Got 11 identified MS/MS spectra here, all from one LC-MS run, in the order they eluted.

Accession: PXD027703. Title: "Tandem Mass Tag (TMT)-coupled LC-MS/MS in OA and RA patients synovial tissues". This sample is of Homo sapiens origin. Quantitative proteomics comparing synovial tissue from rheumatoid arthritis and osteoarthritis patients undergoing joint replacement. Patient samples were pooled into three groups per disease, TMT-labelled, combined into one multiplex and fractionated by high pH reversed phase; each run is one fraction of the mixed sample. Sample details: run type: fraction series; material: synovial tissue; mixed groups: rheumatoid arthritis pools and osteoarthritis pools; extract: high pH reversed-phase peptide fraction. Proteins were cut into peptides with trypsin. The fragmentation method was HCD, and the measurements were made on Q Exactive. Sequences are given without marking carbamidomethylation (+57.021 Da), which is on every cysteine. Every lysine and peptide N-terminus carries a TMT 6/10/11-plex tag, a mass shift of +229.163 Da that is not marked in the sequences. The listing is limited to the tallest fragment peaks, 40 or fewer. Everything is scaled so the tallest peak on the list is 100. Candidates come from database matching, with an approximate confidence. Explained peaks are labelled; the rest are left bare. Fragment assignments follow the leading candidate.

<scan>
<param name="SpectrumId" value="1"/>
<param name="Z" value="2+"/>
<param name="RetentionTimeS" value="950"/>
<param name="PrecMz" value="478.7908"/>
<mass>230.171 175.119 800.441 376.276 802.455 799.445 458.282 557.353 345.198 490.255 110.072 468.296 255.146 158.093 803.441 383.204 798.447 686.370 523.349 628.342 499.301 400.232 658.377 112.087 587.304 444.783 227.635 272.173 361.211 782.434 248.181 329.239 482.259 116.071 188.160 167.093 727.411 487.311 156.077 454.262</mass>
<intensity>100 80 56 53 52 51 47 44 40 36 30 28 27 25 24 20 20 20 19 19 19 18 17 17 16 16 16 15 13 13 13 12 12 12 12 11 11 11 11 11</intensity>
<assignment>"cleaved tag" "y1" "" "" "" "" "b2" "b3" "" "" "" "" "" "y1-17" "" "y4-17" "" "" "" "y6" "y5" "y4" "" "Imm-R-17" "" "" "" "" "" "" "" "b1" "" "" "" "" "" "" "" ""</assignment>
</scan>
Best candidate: VEVPAGR
Reliability: almost certain, 98%
Explained intensity: 38%

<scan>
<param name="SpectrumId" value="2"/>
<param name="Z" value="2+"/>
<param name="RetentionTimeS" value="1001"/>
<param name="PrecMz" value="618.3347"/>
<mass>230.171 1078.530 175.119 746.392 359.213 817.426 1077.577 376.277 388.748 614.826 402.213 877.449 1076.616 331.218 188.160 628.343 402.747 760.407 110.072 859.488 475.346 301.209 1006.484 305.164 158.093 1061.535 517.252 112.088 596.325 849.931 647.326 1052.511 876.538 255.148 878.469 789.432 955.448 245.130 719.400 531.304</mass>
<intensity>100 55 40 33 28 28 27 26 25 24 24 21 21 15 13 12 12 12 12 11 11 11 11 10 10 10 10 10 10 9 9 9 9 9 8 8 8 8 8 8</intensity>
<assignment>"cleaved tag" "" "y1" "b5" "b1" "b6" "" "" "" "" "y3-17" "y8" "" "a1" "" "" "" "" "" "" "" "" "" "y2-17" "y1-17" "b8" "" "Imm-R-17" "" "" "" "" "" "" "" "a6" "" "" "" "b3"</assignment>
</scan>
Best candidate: EATTNAPFR
Reliability: almost certain, 99%
Explained intensity: 47%
Protein match: Leukocyte elastase inhibitor (SERPINB1, P30740)

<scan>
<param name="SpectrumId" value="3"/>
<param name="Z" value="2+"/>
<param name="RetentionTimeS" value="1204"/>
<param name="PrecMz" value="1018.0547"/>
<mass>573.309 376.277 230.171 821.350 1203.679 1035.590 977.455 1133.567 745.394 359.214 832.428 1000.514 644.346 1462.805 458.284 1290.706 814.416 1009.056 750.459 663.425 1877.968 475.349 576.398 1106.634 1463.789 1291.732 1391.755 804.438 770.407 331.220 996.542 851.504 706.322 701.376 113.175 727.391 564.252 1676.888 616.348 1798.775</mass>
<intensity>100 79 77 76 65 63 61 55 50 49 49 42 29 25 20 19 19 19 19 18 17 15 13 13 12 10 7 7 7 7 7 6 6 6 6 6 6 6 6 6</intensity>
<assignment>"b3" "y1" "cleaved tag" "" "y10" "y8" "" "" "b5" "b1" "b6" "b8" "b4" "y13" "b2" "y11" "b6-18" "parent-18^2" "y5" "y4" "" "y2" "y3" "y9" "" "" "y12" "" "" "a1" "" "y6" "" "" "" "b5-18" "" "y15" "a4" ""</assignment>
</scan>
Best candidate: EVDATSPAPSTSSTVK
Reliability: almost certain, 99%
Explained intensity: 74%
Protein match: Gamma-interferon-inducible protein 16 (IFI16, Q16666)

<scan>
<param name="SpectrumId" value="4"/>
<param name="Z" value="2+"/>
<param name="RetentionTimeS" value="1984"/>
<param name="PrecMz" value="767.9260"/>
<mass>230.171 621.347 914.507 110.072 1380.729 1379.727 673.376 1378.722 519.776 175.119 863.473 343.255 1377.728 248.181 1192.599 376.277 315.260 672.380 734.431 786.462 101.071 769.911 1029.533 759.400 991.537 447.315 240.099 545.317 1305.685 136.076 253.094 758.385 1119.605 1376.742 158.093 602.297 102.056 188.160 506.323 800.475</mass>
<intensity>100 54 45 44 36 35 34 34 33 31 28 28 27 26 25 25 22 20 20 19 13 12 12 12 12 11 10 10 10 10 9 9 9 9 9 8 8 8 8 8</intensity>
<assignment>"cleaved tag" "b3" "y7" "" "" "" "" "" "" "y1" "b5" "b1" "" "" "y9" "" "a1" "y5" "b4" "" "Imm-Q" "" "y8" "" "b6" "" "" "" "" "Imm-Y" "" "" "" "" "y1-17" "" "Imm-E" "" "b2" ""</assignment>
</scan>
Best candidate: LYDIEQQQIR
Reliability: almost certain, 99%
Explained intensity: 50%
Protein match: Lambda-crystallin homolog (CRYL1, Q9Y2S2)

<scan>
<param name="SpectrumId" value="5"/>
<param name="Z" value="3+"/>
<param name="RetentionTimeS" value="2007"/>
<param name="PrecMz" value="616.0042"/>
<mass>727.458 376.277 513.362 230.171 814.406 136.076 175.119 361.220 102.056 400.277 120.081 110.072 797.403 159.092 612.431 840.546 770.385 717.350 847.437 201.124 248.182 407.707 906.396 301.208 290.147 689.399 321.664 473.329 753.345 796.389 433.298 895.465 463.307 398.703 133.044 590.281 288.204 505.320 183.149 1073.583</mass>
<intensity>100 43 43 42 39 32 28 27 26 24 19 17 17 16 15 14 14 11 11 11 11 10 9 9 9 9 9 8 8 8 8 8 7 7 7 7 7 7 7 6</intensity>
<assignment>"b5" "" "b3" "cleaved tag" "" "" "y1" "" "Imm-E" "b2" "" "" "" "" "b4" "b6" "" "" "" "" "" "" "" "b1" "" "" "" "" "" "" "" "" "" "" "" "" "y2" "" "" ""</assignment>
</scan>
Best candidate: AVLVDLEPGTMDSIR as its M+1 isotope
Reliability: highly likely, 85%
Alternatives: something unlisted, less likely, 15%
Explained intensity: 43%

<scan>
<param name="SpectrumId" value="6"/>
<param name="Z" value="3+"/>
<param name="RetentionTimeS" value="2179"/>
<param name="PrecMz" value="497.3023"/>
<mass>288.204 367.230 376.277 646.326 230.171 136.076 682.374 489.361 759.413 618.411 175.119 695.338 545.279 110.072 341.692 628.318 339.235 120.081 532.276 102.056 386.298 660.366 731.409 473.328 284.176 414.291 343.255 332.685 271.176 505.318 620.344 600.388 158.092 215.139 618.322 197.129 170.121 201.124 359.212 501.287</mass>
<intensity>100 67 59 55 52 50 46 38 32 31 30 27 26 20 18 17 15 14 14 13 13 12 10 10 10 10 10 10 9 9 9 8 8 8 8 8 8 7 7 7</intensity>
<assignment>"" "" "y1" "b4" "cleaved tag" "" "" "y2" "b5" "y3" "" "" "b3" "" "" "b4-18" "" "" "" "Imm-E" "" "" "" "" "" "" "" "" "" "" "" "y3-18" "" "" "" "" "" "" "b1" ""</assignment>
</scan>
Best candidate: EGETIIELK
Reliability: almost certain, 99%
Explained intensity: 37%
Protein match: Leukocyte surface antigen CD47 (CD47, Q08722)

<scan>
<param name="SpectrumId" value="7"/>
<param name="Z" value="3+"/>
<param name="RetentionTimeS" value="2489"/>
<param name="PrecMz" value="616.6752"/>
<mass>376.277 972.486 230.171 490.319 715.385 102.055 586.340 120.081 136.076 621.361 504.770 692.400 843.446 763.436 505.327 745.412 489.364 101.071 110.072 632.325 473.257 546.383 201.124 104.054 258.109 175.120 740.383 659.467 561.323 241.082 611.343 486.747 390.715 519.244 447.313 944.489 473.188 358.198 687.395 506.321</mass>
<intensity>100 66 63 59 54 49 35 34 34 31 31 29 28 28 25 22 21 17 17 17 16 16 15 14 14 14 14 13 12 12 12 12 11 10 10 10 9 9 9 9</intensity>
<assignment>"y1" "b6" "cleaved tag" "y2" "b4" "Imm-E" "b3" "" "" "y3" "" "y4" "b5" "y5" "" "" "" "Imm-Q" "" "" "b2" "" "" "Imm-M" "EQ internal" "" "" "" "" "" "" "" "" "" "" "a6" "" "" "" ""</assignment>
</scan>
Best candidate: ENLEQEIAAMNK
Reliability: highly likely, 90%
Explained intensity: 61%
Protein match: Mitofusin-2 (MFN2, O95140)

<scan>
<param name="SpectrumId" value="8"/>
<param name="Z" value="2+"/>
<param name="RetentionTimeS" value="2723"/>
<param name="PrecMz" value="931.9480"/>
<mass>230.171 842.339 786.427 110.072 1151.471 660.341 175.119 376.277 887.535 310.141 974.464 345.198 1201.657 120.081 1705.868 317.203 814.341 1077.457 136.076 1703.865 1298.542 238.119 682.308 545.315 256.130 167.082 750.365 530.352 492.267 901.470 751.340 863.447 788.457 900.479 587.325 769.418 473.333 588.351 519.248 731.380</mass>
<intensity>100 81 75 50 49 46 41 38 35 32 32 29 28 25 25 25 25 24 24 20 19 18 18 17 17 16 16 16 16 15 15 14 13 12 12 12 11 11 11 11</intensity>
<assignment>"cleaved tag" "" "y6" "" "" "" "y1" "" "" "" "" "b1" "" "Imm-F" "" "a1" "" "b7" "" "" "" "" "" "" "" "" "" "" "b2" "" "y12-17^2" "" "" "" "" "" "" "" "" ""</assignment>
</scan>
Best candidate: DFPEEDDPTNWLR
Reliability: highly likely, 90%
Explained intensity: 32%
Protein match: Neutrophil cytosol factor 4 (NCF4, Q15080)
Another precursor seems to contribute: SVEDAQDVSLALTQR, charge 2, m/z 931.00; its peaks: b3 = 545.315, y5 = 588.351, b4 = 660.341, b5 = 731.380, y8 = 887.535, b7 = 974.464, y11 = 1201.657

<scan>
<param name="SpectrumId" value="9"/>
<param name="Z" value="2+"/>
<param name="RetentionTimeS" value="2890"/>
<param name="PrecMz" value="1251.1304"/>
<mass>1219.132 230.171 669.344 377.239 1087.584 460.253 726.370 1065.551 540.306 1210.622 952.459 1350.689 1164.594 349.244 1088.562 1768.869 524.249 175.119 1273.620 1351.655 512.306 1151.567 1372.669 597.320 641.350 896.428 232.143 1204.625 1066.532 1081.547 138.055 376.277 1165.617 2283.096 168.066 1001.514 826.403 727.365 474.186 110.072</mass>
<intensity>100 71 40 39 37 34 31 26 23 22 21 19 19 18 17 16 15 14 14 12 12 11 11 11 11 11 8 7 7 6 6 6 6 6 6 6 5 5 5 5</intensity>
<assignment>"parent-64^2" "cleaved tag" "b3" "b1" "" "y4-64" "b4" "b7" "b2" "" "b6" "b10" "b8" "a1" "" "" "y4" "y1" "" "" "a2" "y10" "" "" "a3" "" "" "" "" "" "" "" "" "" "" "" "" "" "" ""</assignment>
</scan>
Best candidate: FYEGPELVADSNVVLDTTM[Oxidation]R
Reliability: almost certain, 99%
Explained intensity: 68%
Protein match: Cartilage oligomeric matrix protein (COMP, P49747)

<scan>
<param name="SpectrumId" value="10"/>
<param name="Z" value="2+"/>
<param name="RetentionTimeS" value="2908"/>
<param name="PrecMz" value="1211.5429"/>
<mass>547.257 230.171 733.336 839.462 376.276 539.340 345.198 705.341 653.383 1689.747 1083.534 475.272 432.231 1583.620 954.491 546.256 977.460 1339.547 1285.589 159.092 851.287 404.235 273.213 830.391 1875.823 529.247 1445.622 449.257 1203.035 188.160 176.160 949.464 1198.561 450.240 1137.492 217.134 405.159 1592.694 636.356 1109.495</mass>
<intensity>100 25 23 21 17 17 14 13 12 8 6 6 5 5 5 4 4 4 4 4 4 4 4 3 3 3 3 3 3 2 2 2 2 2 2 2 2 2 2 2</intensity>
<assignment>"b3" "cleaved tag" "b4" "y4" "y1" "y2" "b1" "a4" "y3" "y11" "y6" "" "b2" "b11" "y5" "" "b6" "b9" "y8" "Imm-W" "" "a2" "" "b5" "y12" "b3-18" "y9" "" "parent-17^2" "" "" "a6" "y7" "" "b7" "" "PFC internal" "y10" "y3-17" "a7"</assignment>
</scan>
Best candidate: DSDWPFCSDEDWNYK
Reliability: almost certain, 99%
Explained intensity: 92%
Protein match: Fibrinogen alpha chain (FGA, P02671)

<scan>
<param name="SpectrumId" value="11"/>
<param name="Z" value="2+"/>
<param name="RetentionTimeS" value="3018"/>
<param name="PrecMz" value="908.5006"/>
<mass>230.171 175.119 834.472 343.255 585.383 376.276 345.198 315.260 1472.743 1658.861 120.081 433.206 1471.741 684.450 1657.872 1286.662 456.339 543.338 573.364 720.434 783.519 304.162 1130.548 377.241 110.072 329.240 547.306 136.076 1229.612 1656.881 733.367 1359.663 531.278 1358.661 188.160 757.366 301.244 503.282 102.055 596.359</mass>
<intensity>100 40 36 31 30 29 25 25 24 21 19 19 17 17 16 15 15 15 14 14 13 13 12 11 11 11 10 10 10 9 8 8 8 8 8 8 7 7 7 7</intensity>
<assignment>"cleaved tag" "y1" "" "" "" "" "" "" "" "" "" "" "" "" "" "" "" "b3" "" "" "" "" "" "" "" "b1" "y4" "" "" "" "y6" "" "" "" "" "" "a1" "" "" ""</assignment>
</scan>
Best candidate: VVDLLAQDADIVCR
Reliability: highly likely, 90%
Explained intensity: 27%
Protein match: Adenylosuccinate synthetase isozyme 2 (ADSS2, P30520)